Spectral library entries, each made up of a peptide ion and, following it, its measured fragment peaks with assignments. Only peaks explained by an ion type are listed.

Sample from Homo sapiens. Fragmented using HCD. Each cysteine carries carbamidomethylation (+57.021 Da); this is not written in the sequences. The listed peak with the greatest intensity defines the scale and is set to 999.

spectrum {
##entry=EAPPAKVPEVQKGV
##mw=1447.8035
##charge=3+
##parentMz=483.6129
# Peak m/z	Relative intensity	label
101.071	38	immonium Q
102.055	97	a1
173.092	286	a2
183.076	129	b2-H2O
201.087	99	b2
216.133	27	y4++
265.674	67	y5++
280.129	54	b3-H2O
378.721	219	y7++
384.567	171	y11+++
416.918	999	y12+++
428.256	25	y8++
431.272	103	y4
448.217	16	b5-H2O
477.609	79	parent-H2O+++
477.942	85	parent-NH3+++
492.303	61	y9++
527.821	55	y10++
530.340	111	y5
567.343	15	y11-H2O++
567.840	18	y11-NH3++
576.348	467	y11++
624.874	408	y12++
659.383	51	y6
675.381	41	b7-H2O
756.435	473	y7
855.504	80	y8
983.600	22	y9
1054.635	18	y10
}
Confidence in the match: 0.90